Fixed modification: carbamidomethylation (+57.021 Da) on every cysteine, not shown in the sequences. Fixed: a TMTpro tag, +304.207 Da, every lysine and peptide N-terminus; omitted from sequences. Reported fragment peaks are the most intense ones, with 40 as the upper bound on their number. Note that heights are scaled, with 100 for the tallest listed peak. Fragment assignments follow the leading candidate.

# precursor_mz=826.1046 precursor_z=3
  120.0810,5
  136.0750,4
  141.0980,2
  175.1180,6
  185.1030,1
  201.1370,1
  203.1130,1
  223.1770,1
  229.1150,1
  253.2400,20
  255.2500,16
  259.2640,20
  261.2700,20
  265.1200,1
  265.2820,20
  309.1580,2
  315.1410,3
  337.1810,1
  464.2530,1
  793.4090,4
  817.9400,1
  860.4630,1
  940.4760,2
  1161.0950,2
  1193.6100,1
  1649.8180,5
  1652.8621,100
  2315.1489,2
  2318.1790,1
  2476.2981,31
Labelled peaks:
175.1180,y1 +R
464.2530,y8²⁺
2476.2981,p
136.0750,imm. Y
Candidate: GVLTGPEYEALDALPDAERR, low
Neutral mass: 2475.292 Da

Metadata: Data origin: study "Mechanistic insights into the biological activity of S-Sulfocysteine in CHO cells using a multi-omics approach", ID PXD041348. Organism of origin: Cricetulus griseus. Cleaved with trypsin. Run on timsTOF Pro.